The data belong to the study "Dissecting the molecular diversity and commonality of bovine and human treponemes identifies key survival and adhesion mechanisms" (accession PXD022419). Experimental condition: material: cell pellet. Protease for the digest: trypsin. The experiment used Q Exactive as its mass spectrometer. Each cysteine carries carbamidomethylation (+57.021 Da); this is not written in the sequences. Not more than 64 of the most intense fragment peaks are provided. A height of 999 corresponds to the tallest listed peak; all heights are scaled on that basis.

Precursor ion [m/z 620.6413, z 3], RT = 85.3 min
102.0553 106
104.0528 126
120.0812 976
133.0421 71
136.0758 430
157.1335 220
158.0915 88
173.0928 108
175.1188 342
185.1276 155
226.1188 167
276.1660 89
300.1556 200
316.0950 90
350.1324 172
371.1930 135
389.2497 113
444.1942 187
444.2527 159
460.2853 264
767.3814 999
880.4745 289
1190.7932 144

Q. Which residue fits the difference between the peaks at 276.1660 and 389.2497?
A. The gap equals 113.0837 and corresponds to leucine or isoleucine (L/I), which has a residue mass of 113.0841.

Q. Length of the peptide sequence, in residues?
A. It contains 16 residues.

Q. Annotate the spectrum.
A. y6 767.3814, immonium F 120.0812, immonium Y 136.0758, y1 175.1188, y7 880.4745, y4 460.2853, a2 157.1335, b3 300.1556, DAY internal 350.1324, b2 185.1276, b4 371.1930, immonium M 104.0528, y3 389.2497, y2 276.1660, y1-NH3 158.0915, immonium C(cam) 133.0421

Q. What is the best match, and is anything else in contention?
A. LADAYDMSLLFCALTR
ID confidence: 99%
Other contenders: none in contention

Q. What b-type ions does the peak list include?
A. b2, b3 and b4.

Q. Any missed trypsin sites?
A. No missed sites.

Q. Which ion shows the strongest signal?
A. m/z: 767.3814 | Ion: y6 | Description: the last 6 residues (FCALTR), charge 1+